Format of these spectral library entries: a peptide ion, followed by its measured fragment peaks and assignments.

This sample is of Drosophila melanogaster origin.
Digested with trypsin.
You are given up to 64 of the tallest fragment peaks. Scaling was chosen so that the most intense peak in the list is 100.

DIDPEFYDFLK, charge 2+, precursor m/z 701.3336
110.072=21
120.081=39 immonium F
129.066=20
129.102=22 y1-18
130.087=13 y1-17
136.076=28 immonium Y
143.118=12
147.113=17 y1
159.078=10
171.150=85
175.119=22
183.150=18
186.089=12
187.108=10
187.145=13
197.130=22
199.109=10
199.145=28
199.181=22
201.088=11
201.124=100 a2
211.145=10
212.104=12
213.089=10
213.161=10
215.140=22
217.135=18
226.083=10
227.104=16
227.178=10
229.120=22 b2
237.124=46
240.135=17
243.109=12
244.166=13
245.131=13
265.120=17
273.186=26
290.213=48
291.167=11
293.260=12
339.204=18
529.766=15 y8^2
544.815=14
603.334=13
613.334=16
652.258=12
685.366=12 y5
720.391=19
731.407=24
816.426=11
816.921=21
832.429=32 y6
833.442=11
844.495=31
906.479=13
961.464=14 y7
982.582=10
991.552=20
1058.522=42 y8
1088.613=61
1173.557=12 y9
1233.555=15
1346.654=11
Est. probability: 99%

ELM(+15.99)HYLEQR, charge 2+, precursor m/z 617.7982
110.072=22 immonium H
116.071=12
129.102=51
130.087=17
136.076=23 immonium Y
143.082=16
147.113=18
148.043=11
161.092=12
169.134=10
175.119=34 y1
185.165=46
213.160=37
215.140=38 a2
219.081=12
233.133=26
243.135=45 b2
258.146=12
261.126=12
276.167=10
286.015=10
290.118=42
303.179=25 y2
332.165=22
344.893=10
347.193=23
403.202=14
423.218=18 y6^2
432.221=13 y3
446.262=18
464.735=16
489.274=15
497.238=13
514.765=12
521.157=10
545.306=37 y4
557.244=12
561.288=13
576.795=43
585.805=35
596.254=14
608.795=39 precursor-18^2
624.318=12
628.349=10
690.332=27
691.344=11 y5-17
708.370=64 y5
718.397=12
722.365=11
735.588=10
761.371=69
764.378=15
832.408=100
835.395=21
836.388=18
845.426=49 y6
846.415=14
892.437=16
922.426=59
928.466=16 y7-64
945.490=48
991.517=19
992.471=11 y7
1021.492=54
Est. probability: 99%

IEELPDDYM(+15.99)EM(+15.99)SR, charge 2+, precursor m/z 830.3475
175.119=4 y1
185.093=2 internal PD-28
197.129=5
213.088=5 internal PD
215.140=49 a2
225.125=2 b2-18
231.098=2 internal EE-28
241.083=3 internal EE-18
243.135=100 b2
245.125=2 y2-17
259.094=16 internal EE
262.152=4 y2
326.173=4 internal LPD
328.116=6 internal PDD
344.184=5 a3
354.168=8 b3-18
372.179=97 b3
409.189=3 y3
457.270=4 a4
463.186=2
485.263=4 b4
491.182=2 internal PDDY
524.226=1
538.232=4 y4
547.223=2
547.716=1
556.224=12 y9-64^2
579.221=3 y9-18^2
588.224=30 y9^2
612.765=3 y10-64^2
621.269=4 y5-64
644.765=4 y10^2
685.267=4 y5
720.334=5
784.333=10 y6-64
786.328=1
835.362=5
848.332=8 y6
850.325=2
899.360=11 y7-64
950.389=3
963.358=9 y7
1014.387=7 y8-64
1020.412=2
1025.396=2
1030.432=2
1047.441=50
1078.387=8 y8
1084.412=3
1085.429=2
1093.429=6
1111.440=95 y9-64
1157.427=3 y9-18
1160.505=3
1175.438=59 y9
1224.525=7 y10-64
1271.545=2
1288.519=5 y10
1289.551=7
1335.549=2
1336.562=2
1353.567=7 y11-64
1417.561=4 y11
1418.570=4 y11 13C
Est. probability: 99%

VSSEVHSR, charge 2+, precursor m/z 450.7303
110.071=50 immonium H
111.116=7
112.087=9 immonium R-17
115.086=7
116.082=7
118.209=6
120.080=8
127.086=7
129.066=9
129.102=71
130.085=22
131.081=9
136.075=38
143.081=6
147.112=46
147.667=8
156.076=19
158.092=14 y1-17
159.076=8
159.099=12
159.112=36 a2
167.081=10
169.097=22 b2-18
175.118=100 y1
181.097=15
187.108=18 b2
189.087=8 internal SE-28
192.584=7
193.097=14
204.135=10
217.082=15 internal SE
218.149=8
242.852=9
262.150=23 y2
269.159=10
275.102=14
286.104=11
292.129=12
303.165=9
330.145=10
357.683=13 y6^2
359.166=57
361.197=19
377.638=9
386.641=15
387.197=14
393.182=12
399.209=43 y3
400.218=11
401.196=19 y7^2
415.184=12
430.241=12
432.208=18
432.270=13
433.196=29
498.278=38 y4
597.338=14
599.341=9
627.314=26 y5
714.348=73 y6
747.060=10
783.370=11 y7-18
784.372=13
801.378=95 y7
Est. probability: 99%

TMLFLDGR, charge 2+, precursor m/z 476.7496
110.071=40
120.081=100 immonium F
129.102=46
130.065=11
130.087=38
136.076=59
140.071=20
147.113=58
157.098=57
158.093=11 y1-17
159.092=18
170.118=35
172.133=15
173.129=19
175.119=40 y1
177.104=13
183.149=15
184.134=11
185.165=12
186.125=12
187.108=14
194.116=63
199.181=46
201.090=13
201.125=21
205.101=51 a2
207.139=11
209.118=15
213.088=13
215.141=14
217.135=18
221.130=34
226.144=19
227.177=32
228.133=12
232.141=50 y2
233.096=31 b2
233.167=12
236.166=13
241.083=12
260.197=19
261.160=13
262.154=15
263.140=35
267.116=10
284.126=16
285.135=24
305.997=11
307.680=13
347.170=14 y3
359.980=16
363.188=11
397.220=21
459.223=16
470.260=18
484.114=10
561.300=14
579.286=11
586.397=14
607.325=24 y5
614.354=53
708.369=12
720.407=46 y6
727.440=23
Est. probability: 98%